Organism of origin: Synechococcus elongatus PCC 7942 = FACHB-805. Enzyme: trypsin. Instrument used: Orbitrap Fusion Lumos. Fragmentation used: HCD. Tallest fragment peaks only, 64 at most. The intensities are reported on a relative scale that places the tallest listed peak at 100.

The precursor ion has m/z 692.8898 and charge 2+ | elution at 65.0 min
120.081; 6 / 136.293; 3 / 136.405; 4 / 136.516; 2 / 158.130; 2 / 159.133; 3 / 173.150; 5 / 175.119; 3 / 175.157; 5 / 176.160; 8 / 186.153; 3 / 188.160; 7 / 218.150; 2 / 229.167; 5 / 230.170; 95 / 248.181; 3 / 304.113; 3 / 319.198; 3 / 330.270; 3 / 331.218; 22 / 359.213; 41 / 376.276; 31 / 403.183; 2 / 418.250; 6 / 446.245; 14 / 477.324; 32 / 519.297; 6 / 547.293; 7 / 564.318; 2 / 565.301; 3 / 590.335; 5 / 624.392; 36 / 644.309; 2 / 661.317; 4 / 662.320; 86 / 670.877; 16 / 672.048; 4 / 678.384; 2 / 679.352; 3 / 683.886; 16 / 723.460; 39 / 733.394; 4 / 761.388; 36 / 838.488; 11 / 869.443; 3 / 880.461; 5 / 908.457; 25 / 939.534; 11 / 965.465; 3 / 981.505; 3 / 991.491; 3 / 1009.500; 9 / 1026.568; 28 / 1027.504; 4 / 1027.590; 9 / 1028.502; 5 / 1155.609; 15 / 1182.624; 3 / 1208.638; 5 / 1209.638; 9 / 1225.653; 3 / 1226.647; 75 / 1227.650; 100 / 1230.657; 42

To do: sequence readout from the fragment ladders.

Precursor record: m/z 692.8898 | charge 2+ | neutral mass 1383.765 Da.

y ladder, read from the C-terminal end, beginning with water plus a proton (19.018):
y1 376.276: +357.258 = K(+229.16)
y2 477.324: +101.048 = T
y3 624.392: +147.068 = F
y4 723.460: +99.068 = V
y5 838.488: +115.028 = D
y6 939.534: +101.046 = T
y7 1026.568: +87.034 = S
Spacing between the final y ion and MH+: 358.20 = E with the terminal +229.16

From a start of one proton (1.007), the b ions read from the N-terminal end:
b1 359.213: +358.206 = E with the terminal +229.16
b2 446.245: +87.032 = S
b3 547.293: +101.048 = T
b4 662.320: +115.027 = D
b5 761.388: +99.068 = V
b6 908.457: +147.069 = F
b7 1009.500: +101.043 = T
Step from the final b ion to the whole peptide (MH+ - H2O): 357.26 = K(+229.16)

matched_peptide = (+229.16)-ESTDVFTK(+229.16); calculated_mass = 1383.765 Da.

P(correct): 0.99
Peak labels:
230.170,whole tag
662.320,b4
359.213,b1
723.460,y4
761.388,b5
624.392,y3
477.324,y2
376.276,y1
1026.568,y7
908.457,b6
331.218,a1
683.886,precursor-H2O 2+
446.245,b2
939.534,y6
838.488,y5
1009.500,b7
547.293,b3
120.081,Imm-F
519.297,a3
418.250,a2
880.461,a6
733.394,a5
304.113,int STD
981.505,a7
991.491,b7-H2O
403.183,int STDV
644.309,b4-H2O